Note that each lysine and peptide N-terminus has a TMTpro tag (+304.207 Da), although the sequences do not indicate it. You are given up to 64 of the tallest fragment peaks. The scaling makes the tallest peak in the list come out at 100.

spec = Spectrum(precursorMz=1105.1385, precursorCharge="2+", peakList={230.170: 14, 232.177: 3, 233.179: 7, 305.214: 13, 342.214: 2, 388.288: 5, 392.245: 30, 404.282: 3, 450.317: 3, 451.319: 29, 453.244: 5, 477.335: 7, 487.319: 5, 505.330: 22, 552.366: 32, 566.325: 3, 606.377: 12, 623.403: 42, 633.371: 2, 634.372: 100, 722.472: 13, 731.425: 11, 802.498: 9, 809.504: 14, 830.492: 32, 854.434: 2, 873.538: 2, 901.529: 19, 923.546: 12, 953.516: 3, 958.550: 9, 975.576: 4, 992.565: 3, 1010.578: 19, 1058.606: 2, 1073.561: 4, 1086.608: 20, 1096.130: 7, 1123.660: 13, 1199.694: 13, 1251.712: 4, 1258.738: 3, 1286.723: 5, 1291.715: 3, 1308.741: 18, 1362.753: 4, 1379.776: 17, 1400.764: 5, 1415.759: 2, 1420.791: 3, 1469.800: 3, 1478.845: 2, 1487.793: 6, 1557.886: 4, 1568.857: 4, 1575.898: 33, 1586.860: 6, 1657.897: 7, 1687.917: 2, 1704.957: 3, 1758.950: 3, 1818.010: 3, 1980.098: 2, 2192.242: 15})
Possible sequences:
1. SLEPVAGQLSNSVATK	99%
Modifications: only the fixed ones
Elemental formula: C84[13C]14H167N21[15N]4O31
Calculated monoisotopic mass: 2208.2611 Da
Mass error: +0.6 ppm
Matched intensity: 89%
Backbone bonds with an ion: 15 of 15
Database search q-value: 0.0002
Protein: Enhancer of mRNA-decapping protein 4 (Edc4, Q3UJB9)
Residues whose order the peaks leave open: none
What each peak is: [(451.319, "y1"), (552.366, "y2"), (623.403, "y3"), (722.472, "y4"), (809.504, "y5"), (923.546, "y6"), (1010.578, "y7"), (1123.660, "y8"), (1251.712, "y9"), (1308.741, "y10"), (1379.776, "y11"), (1478.845, "y12"), (1575.898, "y13"), (1818.010, "y15"), (392.245, "b1"), (505.330, "b2"), (634.372, "b3"), (731.425, "b4"), (830.492, "b5"), (901.529, "b6"), (958.550, "b7"), (1086.608, "b8"), (1199.694, "b9"), (1286.723, "b10"), (1400.764, "b11"), (1487.793, "b12"), (1586.860, "b13"), (1657.897, "b14"), (1758.950, "b15"), (992.565, "y7-H2O"), (1291.715, "y10-NH3"), (1362.753, "y11-NH3"), (1557.886, "y13-H2O"), (1687.917, "y14-NH3"), (487.319, "b2-H2O"), (1469.800, "b12-H2O"), (1568.857, "b13-H2O"), (477.335, "a2"), (606.377, "a3"), (802.498, "a5"), (873.538, "a6"), (1058.606, "a8"), (1096.130, "precursor-H2O^2"), (453.244, "int. PVAGQ"), (566.325, "int. PVAGQL"), (305.214, "cleaved tag")]

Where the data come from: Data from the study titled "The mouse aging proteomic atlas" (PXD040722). Sample: Mus musculus. For digestion, trypsin was used. Measurements were performed with Orbitrap Fusion Lumos as the instrument.